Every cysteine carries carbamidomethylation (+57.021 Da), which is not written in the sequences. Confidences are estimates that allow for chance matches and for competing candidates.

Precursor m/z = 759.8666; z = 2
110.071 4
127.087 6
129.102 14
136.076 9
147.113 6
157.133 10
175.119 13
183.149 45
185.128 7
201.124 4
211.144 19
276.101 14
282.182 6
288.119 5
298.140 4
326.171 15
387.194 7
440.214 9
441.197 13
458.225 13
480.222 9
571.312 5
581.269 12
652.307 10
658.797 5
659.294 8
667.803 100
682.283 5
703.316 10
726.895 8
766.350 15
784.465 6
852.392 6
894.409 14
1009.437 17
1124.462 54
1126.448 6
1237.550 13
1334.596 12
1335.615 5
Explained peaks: y1 +R 175.119, y4 +SSM 480.222, y5 +T 581.269, y6 +A 652.307, y7 +N 766.350, y8 +Q 894.409, y9 +D 1009.437, y10 +D 1124.462, y11 +I 1237.550, y12 +P 1334.596, y12(2+) 667.803, y13(2+) +A 703.316, b2 +IA 185.128, b3 +P 282.182, y12-H2O(2+) 658.797, y12-NH3(2+) 659.294, a2 157.133, int. PI-CO 183.149, int. PI 211.144, int. PID 326.171, int. PIDD 441.197
Call: IAPIDDQNATSSMR (0.99)
Modified residues: none
Formula: C61H103N19O24S
Calculated mass: 1517.7144 Da
Explained intensity: 75%
Backbone bonds with an ion: 11 of 13

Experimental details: Digestion of the proteins employed trypsin.